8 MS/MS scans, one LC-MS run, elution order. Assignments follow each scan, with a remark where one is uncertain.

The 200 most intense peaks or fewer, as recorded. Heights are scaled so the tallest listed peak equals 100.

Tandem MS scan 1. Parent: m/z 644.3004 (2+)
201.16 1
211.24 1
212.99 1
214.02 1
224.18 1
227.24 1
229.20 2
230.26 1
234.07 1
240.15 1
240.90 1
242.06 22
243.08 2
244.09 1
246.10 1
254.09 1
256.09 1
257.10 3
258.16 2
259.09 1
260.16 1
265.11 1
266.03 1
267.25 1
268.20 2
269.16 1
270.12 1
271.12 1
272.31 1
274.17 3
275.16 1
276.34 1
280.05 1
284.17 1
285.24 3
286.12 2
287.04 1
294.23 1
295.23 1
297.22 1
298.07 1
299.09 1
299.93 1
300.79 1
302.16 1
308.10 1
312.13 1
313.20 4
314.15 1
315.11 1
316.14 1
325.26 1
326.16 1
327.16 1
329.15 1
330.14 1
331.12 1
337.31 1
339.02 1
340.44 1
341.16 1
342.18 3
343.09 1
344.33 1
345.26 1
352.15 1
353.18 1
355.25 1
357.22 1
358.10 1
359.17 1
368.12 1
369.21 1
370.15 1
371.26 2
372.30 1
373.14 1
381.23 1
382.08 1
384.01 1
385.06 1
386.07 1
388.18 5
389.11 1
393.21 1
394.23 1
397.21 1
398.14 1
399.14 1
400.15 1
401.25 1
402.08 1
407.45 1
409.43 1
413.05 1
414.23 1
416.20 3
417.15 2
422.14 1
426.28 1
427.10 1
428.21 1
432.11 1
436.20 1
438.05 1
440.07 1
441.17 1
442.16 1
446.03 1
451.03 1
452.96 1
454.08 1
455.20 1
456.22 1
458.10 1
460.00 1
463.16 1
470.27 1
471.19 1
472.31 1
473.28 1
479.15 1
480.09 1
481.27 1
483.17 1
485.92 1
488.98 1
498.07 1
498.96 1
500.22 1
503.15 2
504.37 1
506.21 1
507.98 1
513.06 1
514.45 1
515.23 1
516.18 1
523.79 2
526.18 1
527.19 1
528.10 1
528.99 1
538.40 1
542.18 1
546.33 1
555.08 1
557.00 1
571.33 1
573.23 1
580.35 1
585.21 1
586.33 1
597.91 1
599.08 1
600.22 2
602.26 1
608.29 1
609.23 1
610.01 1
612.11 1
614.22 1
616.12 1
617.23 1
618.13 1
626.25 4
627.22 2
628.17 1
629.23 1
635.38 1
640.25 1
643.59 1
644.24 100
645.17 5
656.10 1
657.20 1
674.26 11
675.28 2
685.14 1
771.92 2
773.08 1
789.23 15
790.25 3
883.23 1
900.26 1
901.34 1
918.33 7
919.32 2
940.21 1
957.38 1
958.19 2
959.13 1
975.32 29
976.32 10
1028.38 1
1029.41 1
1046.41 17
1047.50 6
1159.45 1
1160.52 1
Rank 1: GALAGEN[+0.9840]GNDNVR (95%)
Calculated mass: 1286.5851 Da
Protein: Urease subunit alpha (ureC, P77837)
Residues: 389-401
Protein's organism: Bacillus subtilis
Precursor neutral mass: 1286.586 Da
Labelled peaks: 214.02 (a3); 242.06 (b3); 257.10 (y2-NH3); 274.17 (y2); 285.24 (a4); 313.20 (b4); 342.18 (a5); 388.18 (y3); 389.11 (y3 isotope); 471.19 (a6); 481.27 (b6-H2O); 503.15 (y4); 600.22 (y5-NH3); 617.23 (y5); 618.13 (y5 isotope); 657.20 (y6-NH3); 674.26 (y6); 675.28 (y6 isotope); 789.23 (y7); 790.25 (y7 isotope); 918.33 (y8); 919.32 (y8 isotope); 957.38 (y9-H2O); 975.32 (y9); 976.32 (y9 isotope); 1028.38 (y10-H2O); 1046.41 (y10); 1047.50 (y10 isotope); 1159.45 (y11); 1160.52 (y11 isotope)

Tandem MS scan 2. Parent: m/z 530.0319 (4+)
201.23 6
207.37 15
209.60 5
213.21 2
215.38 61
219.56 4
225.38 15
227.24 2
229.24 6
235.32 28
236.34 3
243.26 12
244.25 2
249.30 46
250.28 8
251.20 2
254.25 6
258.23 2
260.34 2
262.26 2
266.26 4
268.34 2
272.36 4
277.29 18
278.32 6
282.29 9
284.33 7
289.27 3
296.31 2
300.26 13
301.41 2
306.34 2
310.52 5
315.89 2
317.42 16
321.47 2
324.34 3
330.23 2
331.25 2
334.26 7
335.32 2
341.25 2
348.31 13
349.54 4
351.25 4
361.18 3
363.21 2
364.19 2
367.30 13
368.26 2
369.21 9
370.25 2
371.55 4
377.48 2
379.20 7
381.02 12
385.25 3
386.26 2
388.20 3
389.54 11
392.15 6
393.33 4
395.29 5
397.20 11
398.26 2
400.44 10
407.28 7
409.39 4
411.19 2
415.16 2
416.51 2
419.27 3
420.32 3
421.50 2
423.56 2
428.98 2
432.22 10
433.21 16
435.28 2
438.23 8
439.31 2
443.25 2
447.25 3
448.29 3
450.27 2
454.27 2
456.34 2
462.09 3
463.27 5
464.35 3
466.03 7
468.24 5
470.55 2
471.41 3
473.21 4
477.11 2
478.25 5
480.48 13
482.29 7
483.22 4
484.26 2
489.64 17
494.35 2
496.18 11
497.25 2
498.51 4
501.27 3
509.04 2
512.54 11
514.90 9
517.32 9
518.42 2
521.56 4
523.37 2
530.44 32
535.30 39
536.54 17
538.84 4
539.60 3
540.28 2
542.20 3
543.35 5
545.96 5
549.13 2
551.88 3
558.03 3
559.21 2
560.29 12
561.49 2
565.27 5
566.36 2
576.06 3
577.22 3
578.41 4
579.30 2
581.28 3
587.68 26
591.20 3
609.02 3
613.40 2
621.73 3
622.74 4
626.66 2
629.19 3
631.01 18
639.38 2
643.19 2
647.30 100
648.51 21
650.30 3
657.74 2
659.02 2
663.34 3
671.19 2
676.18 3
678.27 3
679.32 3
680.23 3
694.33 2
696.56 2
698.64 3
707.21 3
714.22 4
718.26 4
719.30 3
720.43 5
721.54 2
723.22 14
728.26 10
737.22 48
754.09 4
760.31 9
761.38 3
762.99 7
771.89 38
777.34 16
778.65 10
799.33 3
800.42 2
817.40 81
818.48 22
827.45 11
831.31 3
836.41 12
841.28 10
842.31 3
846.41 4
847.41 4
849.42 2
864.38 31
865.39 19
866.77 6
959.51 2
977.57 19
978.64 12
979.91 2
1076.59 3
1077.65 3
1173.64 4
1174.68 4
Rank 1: IYAVEPS[-18.0106]DSPVLSGGKPGPHK (40%) or IYAVEPSD[-18.0106]SPVLSGGKPGPHK (40%) or IYAVEPSDS[-18.0106]PVLSGGKPGPHK (5%)
Protein: Cysteine synthase (cysK, P37887)
Residues: 200-220
Protein's organism: Bacillus subtilis
Precursor neutral mass: 2116.098 Da
Labelled peaks (top candidate): 249.30 (a2); 277.29 (b2); 348.31 (b3); 438.23 (y4); 439.31 (y4 isotope); 447.25 (b4); 489.64 (y10^2+); 514.90 (y16^3+); 517.32 (y5-H2O); 518.42 (y5-H2O isotope); 535.30 (y5); 587.68 (y12^2+); 631.01 (y13^2+); 720.43 (y7); 721.54 (y7 isotope); 723.22 (y15^2+); 728.26 (b15^2+); 760.31 (y8-NH3); 761.38 (y8-NH3 isotope); 771.89 (y16^2+); 777.34 (y8); 836.41 (y17^2+); 864.38 (y9); 865.39 (y9 isotope); 977.57 (y10); 978.64 (y10 isotope); 1076.59 (y11); 1077.65 (y11 isotope); 1173.64 (y12); 1174.68 (y12 isotope)

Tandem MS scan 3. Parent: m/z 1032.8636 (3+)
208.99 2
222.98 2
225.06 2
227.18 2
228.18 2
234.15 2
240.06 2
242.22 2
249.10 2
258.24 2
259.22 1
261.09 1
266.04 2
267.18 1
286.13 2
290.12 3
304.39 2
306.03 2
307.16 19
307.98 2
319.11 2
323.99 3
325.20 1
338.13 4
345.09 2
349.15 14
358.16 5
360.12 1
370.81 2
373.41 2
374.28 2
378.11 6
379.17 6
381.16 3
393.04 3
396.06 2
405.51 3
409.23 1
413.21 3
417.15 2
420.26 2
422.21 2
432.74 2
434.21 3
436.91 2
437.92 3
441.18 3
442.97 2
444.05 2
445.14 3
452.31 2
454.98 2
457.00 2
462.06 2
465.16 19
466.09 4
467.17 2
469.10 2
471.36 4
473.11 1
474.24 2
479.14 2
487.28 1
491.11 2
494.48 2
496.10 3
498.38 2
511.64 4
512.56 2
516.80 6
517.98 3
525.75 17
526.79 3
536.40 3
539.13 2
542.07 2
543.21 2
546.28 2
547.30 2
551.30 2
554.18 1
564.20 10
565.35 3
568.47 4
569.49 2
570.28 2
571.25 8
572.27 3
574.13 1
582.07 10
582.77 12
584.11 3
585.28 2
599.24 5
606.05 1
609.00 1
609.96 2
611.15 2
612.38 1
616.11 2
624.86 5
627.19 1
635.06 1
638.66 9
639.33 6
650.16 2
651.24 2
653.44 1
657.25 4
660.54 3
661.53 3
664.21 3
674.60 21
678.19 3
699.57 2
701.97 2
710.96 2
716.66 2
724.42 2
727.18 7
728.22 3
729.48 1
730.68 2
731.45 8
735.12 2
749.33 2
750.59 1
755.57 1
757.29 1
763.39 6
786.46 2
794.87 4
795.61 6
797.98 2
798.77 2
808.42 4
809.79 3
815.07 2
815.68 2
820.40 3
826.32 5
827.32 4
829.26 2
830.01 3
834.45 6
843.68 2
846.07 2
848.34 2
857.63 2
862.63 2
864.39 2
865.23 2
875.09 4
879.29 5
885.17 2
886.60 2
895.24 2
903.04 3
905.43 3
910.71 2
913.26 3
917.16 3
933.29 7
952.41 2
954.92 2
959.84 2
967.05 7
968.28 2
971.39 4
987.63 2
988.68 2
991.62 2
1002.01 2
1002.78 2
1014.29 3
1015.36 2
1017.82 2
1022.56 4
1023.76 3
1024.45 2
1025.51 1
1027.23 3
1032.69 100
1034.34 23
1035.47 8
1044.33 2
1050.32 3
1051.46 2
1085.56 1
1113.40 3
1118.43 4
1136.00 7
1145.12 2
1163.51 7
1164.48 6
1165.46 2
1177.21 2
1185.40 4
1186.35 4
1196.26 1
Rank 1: GQYLHQVSHILALQSEKEPEMLVSAC[+57.0215]K picked at isotope +1 (99%)
Calculated mass: 3094.5580 Da
Protein: Uncharacterized protein YeaA (yeaA, O34803)
Residues: 193-219
Protein's organism: Bacillus subtilis
Precursor neutral mass: 3095.569 Da (M+1 peak)
Labelled peaks: 307.16 (y2); 349.15 (b3); 360.12 (y3-H2O); 378.11 (y3); 445.14 (b4-NH3); 465.16 (y4); 466.09 (y4 isotope); 525.75 (b9^2+); 564.20 (y5); 565.35 (y5 isotope); 582.77 (b10^2+ or y10^2+); 599.24 (b5); 674.60 (b12^2+); 727.18 (b6); 728.22 (b6 isotope); 794.87 (b14^2+); 826.32 (b7); 875.09 (y15^2+); 903.04 (b16^2+); 1136.00 (y20^2+)

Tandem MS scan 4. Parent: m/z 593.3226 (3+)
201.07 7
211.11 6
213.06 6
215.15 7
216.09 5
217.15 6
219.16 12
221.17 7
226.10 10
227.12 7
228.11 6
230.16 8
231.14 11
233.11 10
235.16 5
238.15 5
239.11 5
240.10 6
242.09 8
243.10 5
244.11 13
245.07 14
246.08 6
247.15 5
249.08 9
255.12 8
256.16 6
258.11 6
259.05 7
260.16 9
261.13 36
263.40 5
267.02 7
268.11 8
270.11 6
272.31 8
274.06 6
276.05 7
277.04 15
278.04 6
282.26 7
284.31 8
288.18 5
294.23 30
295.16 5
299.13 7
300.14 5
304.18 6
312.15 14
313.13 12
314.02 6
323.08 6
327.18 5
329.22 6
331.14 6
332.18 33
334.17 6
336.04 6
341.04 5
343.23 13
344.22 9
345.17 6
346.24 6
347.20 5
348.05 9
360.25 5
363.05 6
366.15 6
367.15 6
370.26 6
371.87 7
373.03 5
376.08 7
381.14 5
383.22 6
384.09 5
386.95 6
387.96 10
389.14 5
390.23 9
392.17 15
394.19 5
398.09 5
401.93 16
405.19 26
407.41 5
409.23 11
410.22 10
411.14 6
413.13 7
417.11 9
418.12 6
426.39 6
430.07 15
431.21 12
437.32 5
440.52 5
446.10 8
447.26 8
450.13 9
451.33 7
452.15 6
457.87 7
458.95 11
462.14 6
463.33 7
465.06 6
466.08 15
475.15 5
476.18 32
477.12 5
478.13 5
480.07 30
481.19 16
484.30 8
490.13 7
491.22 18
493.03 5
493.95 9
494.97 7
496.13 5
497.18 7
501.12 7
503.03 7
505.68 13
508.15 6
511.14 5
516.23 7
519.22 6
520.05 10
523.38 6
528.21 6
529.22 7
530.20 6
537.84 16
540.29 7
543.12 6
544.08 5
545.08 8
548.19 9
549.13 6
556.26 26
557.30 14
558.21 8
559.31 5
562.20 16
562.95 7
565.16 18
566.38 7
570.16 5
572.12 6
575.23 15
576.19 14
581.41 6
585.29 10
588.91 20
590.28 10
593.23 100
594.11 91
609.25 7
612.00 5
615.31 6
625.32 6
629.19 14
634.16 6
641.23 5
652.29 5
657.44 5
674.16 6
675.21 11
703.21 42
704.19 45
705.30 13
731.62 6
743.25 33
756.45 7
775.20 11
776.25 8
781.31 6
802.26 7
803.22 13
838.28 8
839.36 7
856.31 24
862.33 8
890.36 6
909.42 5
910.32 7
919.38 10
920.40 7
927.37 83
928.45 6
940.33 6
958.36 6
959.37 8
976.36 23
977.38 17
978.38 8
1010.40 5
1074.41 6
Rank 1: K[+70.0419]IPFFVGGSADLAGSNK (85%)
Calculated mass: 1776.9410 Da
Protein: Transketolase (tkt, P45694)
Residues: 370-386
Protein's organism: Bacillus subtilis
Precursor neutral mass: 1776.946 Da
Labelled peaks: 261.13 (y2); 312.15 (b2); 348.05 (y3); 405.19 (y4); 409.23 (b3); 476.18 (y5); 477.12 (y5 isotope); 537.84 (b10^2+); 556.26 (b4); 703.21 (b5); 704.19 (y7); 705.30 (y7 isotope); 775.20 (y8); 802.26 (b6); 862.33 (y9); 919.38 (y10); 920.40 (y10 isotope); 976.36 (y11); 977.38 (y11 isotope); 1074.41 (b10)

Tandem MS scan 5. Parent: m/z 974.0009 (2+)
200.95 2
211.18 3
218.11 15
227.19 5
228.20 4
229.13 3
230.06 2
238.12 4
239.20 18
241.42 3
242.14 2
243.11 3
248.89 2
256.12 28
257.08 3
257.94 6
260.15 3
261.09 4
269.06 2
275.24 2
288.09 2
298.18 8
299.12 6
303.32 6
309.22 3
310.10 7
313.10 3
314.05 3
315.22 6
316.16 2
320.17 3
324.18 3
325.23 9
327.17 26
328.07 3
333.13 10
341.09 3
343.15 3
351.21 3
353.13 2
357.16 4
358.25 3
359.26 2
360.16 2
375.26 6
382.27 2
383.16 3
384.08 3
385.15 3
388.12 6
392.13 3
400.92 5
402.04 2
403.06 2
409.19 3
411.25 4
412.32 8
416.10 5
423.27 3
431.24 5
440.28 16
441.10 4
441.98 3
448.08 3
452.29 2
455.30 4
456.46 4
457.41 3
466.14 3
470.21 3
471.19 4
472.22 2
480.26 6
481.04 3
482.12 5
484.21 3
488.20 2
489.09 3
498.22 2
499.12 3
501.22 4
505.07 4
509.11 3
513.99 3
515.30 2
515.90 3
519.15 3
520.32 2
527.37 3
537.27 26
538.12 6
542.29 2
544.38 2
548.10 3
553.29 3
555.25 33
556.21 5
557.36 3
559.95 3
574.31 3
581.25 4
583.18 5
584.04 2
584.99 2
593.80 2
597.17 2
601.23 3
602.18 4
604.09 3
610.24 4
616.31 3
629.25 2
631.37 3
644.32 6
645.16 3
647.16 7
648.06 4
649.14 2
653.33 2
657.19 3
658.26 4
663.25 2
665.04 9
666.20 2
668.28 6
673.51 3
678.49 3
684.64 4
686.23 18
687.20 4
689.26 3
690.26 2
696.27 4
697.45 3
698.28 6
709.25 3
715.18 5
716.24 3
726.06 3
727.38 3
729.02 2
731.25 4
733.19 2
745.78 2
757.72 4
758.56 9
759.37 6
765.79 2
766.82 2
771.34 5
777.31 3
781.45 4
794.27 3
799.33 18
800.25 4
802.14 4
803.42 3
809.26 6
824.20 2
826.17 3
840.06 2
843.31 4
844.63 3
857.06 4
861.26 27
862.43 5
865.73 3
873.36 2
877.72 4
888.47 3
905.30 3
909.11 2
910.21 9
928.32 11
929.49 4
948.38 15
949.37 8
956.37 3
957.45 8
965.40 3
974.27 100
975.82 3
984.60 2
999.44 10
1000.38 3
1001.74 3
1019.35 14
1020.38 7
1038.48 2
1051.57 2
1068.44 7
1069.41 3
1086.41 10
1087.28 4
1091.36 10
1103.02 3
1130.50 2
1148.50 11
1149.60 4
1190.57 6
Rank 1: GK[+70.0419]ALDMLEASPVQGFDAK (85%)
Calculated mass: 1945.9819 Da
Protein: Malate dehydrogenase (mdh, P49814)
Residues: 46-63
Protein's organism: Bacillus subtilis
Precursor neutral mass: 1945.987 Da
Labelled peaks: 218.11 (y2); 238.12 (b2-H2O); 256.12 (b2); 309.22 (b3-H2O); 310.10 (b3-NH3); 327.17 (b3); 333.13 (y3); 423.27 (b4-NH3); 440.28 (b4); 441.10 (b4 isotope); 480.26 (y4); 519.15 (y5-H2O); 537.27 (b5-H2O or y5); 555.25 (b5); 556.21 (b5 isotope); 658.26 (a6); 668.28 (b6-H2O); 686.23 (b6); 687.20 (b6 isotope); 771.34 (a7); 781.45 (b7-H2O); 799.33 (b7); 800.25 (b7 isotope); 861.26 (y8); 862.43 (y8 isotope); 928.32 (b8); 929.49 (b8 isotope); 948.38 (y9); 949.37 (y9 isotope); 999.44 (b9); 1000.38 (b9 isotope); 1019.35 (y10); 1020.38 (y10 isotope); 1068.44 (b10-H2O); 1086.41 (b10); 1087.28 (b10 isotope); 1130.50 (y11-H2O); 1148.50 (y11); 1149.60 (y11 isotope)

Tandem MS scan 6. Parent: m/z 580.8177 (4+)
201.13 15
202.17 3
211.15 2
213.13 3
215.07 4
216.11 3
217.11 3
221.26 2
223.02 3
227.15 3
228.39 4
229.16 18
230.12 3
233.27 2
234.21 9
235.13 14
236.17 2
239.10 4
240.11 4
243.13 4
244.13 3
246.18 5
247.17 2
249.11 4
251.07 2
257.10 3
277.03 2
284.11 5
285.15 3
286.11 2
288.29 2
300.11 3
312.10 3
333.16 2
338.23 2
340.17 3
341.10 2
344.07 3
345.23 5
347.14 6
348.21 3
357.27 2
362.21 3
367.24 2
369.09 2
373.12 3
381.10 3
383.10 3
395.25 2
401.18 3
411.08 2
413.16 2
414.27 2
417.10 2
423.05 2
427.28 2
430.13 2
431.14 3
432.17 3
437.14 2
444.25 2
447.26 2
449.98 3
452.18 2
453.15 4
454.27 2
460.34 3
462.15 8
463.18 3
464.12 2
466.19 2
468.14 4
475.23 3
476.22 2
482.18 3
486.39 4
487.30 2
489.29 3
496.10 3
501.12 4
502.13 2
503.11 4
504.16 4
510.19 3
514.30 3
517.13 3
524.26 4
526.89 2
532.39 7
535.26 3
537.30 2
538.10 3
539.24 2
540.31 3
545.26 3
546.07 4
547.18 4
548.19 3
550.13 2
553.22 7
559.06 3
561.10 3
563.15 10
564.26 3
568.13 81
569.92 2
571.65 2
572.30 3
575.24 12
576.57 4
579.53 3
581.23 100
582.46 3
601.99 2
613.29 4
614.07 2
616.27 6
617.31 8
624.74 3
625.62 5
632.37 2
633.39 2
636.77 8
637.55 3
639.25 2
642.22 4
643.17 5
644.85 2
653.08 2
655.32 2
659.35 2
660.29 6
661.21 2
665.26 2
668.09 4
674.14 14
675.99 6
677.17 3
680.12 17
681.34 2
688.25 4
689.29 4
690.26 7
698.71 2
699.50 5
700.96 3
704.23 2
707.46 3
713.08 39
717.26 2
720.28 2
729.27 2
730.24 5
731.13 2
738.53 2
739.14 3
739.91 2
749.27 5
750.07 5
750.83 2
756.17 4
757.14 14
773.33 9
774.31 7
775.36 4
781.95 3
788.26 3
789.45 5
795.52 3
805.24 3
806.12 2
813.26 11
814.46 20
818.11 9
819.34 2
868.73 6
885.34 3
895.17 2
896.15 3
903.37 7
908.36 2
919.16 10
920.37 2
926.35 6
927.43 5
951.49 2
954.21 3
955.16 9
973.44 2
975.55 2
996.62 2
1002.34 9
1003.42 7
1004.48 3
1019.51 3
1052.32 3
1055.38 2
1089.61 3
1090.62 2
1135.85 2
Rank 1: AIVEATTHFTDYK[+70.0419]LIAELSK (80%)
Precursor neutral mass: 2319.242 Da
Labelled peaks: 234.21 (y2); 568.13 (y9^2+); 636.77 (y16^3+); 680.12 (y17^3+); 713.08 (y18^3+); 773.33 (y7); 818.11 (y13^2+); 919.16 (y15^2+)

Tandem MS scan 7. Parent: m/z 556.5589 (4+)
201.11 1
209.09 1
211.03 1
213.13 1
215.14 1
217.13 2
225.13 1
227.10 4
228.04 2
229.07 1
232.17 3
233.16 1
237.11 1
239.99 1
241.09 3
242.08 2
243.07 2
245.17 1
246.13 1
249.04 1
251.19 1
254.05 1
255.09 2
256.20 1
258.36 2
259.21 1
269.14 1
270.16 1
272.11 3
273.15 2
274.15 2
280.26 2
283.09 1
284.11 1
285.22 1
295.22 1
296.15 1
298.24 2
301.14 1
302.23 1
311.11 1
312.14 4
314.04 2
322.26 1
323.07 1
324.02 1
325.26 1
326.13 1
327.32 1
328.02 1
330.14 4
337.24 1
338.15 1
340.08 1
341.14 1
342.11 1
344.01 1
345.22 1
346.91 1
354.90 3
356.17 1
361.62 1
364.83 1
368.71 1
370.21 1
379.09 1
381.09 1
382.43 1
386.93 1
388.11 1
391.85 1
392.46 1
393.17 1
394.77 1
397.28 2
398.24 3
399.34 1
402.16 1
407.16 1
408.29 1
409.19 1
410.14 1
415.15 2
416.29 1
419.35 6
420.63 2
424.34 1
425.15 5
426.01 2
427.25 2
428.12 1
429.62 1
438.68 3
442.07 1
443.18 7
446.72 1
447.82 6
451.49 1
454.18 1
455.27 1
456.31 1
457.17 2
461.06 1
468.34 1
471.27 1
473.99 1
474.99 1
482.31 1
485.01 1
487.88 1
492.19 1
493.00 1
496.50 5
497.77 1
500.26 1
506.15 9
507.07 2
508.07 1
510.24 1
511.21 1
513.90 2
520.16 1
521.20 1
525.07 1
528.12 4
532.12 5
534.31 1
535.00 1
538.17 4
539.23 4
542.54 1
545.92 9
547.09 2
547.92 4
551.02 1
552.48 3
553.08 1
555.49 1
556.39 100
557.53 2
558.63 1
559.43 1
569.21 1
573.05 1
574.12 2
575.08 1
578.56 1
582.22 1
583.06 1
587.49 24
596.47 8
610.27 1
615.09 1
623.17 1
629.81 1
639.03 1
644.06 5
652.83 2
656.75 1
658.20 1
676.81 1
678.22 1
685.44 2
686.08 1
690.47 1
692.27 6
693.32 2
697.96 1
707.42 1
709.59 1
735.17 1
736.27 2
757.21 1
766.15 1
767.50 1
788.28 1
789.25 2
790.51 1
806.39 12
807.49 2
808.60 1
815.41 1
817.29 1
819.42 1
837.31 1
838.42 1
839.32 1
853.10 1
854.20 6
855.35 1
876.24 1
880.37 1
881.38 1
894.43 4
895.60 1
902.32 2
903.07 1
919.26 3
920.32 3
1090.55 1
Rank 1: HVK[+70.0419]GMLTGPVTILNWSFPR (80%)
Precursor neutral mass: 2222.206 Da
Labelled peaks: 237.11 (b2); 255.09 (y2-NH3); 272.11 (y2); 312.14 (b5^2+); 447.82 (b8^2+); 496.50 (b9^2+); 506.15 (y4); 507.07 (y4 isotope); 545.92 (b10^2+); 587.49 (b11-H2O^2+); 596.47 (b11^2+); 644.06 (b12-H2O^2+); 652.83 (b12^2+); 692.27 (y5); 693.32 (y5 isotope); 806.39 (y6); 807.49 (y6 isotope); 894.43 (b8); 895.60 (b8 isotope); 1090.55 (b10)

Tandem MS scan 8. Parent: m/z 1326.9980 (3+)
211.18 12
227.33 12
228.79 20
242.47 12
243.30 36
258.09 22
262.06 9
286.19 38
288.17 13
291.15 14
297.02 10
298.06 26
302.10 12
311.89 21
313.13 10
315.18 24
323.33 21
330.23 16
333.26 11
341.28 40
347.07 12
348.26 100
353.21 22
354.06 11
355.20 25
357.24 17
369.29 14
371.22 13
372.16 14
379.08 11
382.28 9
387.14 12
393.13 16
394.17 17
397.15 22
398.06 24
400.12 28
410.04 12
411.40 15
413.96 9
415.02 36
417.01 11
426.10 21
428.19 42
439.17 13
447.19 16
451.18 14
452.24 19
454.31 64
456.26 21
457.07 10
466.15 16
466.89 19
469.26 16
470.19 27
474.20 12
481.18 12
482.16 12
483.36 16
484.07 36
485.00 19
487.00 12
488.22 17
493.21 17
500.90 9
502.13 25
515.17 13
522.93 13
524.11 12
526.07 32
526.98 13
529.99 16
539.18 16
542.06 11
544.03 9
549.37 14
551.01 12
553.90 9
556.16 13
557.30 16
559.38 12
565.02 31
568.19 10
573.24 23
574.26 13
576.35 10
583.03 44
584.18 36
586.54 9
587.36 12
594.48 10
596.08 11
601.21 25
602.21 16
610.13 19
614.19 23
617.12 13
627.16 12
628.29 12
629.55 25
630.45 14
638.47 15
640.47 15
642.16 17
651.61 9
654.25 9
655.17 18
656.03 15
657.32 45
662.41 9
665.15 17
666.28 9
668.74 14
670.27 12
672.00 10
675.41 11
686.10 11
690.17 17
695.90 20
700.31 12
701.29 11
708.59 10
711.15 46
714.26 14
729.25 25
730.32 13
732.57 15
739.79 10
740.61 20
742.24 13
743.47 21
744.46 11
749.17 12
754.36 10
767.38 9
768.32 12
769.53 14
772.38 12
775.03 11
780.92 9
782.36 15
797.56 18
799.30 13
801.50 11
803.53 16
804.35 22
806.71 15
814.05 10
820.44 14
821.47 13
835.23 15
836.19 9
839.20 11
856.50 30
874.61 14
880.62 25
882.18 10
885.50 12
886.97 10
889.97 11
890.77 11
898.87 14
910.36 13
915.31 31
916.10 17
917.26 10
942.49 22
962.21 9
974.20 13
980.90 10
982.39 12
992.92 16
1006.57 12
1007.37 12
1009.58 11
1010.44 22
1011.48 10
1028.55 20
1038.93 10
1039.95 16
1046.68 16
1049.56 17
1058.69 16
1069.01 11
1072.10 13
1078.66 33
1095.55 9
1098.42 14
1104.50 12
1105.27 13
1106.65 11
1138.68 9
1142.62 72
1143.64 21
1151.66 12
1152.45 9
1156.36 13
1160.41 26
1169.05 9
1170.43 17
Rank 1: TALESVQGEIGAASLDEVMYAWLYTHPAGIM[+15.9949]PIVGSGK picked at isotope +1 (90%)
Calculated mass: 3976.9591 Da
Protein: Uncharacterized oxidoreductase YcsN (ycsN, P42972)
Residues: 230-267
Protein's organism: Bacillus subtilis
Precursor neutral mass: 3977.972 Da (M+1 peak)
Labelled peaks: 286.19 (b3); 291.15 (y3); 348.26 (y4); 415.02 (b4); 447.19 (y5); 502.13 (b5); 601.21 (b6); 657.32 (y7); 729.25 (b7); 730.32 (b7 isotope); 804.35 (y8); 915.31 (b9); 1142.62 (y12); 1143.64 (y12 isotope)

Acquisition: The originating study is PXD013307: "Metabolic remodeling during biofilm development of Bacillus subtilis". The sample was prepared from Bacillus subtilis subsp. subtilis NCIB 3610 = ATCC 6051 = DSM 10. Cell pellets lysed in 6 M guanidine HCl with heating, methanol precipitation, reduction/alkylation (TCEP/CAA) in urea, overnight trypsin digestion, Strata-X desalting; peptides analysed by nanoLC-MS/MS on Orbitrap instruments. Sample details: strain: NCIB 3610; material: pellicle biofilm cells; time: 28 h. The enzyme used for digestion was trypsin. The fragments were produced by HCD. Fragment masses are of low resolution, good to about 0.5 m/z.